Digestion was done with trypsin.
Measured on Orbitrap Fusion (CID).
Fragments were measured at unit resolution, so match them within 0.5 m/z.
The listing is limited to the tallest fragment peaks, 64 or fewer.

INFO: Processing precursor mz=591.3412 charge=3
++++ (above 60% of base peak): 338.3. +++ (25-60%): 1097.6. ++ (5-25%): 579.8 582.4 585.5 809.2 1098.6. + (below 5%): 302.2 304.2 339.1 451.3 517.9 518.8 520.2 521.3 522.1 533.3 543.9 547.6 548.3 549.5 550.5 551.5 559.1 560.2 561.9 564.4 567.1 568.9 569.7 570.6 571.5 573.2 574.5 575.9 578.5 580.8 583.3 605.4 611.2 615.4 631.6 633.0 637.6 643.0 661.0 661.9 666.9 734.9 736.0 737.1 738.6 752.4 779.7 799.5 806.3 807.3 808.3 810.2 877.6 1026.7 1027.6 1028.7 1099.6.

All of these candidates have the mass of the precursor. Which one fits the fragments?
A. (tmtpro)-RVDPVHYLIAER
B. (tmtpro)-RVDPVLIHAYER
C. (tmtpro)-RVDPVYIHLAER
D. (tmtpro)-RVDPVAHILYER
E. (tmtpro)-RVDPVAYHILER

C, which is (tmtpro)-RVDPVYIHLAER.

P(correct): 95%
Interpreted peaks: 338.3 -> b3^2 | 1097.6 -> y9 | 1098.6 -> y9 M+1 | 585.5 -> p-H2O^3 | 517.9 -> b6^2 | 451.3 -> y7^2 | 574.5 -> b7^2 | 549.5 -> y9^2 | 799.5 -> b11^2